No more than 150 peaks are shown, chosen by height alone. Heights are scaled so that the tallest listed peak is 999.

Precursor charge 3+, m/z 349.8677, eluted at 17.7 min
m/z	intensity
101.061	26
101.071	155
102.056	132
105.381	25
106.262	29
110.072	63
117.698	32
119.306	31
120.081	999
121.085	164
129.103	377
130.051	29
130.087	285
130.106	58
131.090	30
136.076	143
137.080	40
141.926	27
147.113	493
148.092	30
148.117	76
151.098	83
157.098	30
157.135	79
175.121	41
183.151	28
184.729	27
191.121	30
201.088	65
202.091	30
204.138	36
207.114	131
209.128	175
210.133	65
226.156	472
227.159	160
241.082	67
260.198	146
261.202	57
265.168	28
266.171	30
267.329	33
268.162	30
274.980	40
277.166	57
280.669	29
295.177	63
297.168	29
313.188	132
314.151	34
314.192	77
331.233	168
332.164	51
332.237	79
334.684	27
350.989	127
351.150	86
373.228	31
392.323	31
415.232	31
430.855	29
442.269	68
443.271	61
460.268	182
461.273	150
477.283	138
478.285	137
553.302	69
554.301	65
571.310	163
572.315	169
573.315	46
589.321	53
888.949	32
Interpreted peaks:
- y1 +K, 147.113
- y2 +L, 260.198
- y3 +A, 331.233
- b2 +KP, 226.156
- b3 +S, 313.188
- b3 2+, 157.098
- y1-H2O, 129.103
- y1-NH3, 130.087
- y4-H2O, 442.269
- y5-NH3, 571.310
- b2-NH3, 209.128
- b3-H2O, 295.177
- b3-H2O 2+, 148.092
- internal EA, 201.088
- internal PSF-H2O, 314.151
- internal PSF, 332.164
- immonium Q, 101.071
- immonium E, 102.056
- immonium F, 120.081
- immonium F iso1, 121.085
- y1-H2O iso1, 130.106
- y1-NH3 iso1, 131.090
- y1 iso1, 148.117
- b2-NH3 iso1, 210.133
- b2 iso1, 227.159
- y2 iso1, 261.202
- y3 iso1, 332.237
Peptide: KPSFQEALK (prob. 99%)
Molecular formula: C48H78N12O14
Mass error: +5.0 ppm
Bonds covered: 5 of 8
Organism: Saccharomyces cerevisiae
Order not shown by the fragments: K1-P2, F4-E6

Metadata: Species: Saccharomyces cerevisiae. Percoll-gradient purified mitochondria from YPGlyA-grown cells, guanidine lysis, acetone precipitation, tryptic digestion; Evosep One with Orbitrap Exploris 480, DDA positive mode; searches include phosphoadenosine (HKSTY) and phosphorylation variable modifications. Conditions of this sample: material: mitochondria; genotype: fmp40 deletion; method: Orbitrap Exploris 480, DDA positive mode. The peptides come from proteins digested with trypsin. Fragment ions were generated by HCD.